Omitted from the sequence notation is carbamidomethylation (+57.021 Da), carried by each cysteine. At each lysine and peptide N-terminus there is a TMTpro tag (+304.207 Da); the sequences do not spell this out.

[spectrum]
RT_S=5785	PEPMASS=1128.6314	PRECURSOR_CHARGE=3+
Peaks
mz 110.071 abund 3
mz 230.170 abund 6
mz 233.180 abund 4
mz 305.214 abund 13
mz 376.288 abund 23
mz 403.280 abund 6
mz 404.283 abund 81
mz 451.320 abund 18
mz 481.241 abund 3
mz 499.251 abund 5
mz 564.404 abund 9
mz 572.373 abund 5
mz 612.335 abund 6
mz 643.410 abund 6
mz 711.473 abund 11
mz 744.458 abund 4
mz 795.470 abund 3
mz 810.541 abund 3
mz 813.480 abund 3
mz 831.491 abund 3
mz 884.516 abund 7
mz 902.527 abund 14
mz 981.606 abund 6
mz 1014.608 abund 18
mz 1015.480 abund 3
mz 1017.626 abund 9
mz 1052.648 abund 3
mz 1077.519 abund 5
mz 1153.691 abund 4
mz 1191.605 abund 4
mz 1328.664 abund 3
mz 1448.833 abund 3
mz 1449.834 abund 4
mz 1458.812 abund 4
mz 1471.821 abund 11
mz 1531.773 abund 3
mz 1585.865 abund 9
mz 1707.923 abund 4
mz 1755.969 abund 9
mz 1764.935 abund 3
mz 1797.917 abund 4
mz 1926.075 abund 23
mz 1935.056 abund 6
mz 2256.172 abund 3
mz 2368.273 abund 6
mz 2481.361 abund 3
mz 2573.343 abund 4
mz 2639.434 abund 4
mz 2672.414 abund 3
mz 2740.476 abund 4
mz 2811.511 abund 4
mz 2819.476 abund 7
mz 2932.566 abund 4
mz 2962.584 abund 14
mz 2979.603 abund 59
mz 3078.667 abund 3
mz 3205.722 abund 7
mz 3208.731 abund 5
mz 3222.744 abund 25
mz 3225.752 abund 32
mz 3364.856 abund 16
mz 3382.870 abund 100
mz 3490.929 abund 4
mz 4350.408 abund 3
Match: not identified

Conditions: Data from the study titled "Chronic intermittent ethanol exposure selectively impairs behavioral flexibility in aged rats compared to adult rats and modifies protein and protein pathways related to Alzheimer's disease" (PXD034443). The sample was taken from Rattus norvegicus. Recorded for this sample: material: hippocampus; time: aged (70 weeks old at start); tmt mix: ethanol gavage and water gavage rats; fraction: 13. Proteins were cut into peptides with trypsin. Instrument used: Q Exactive HF.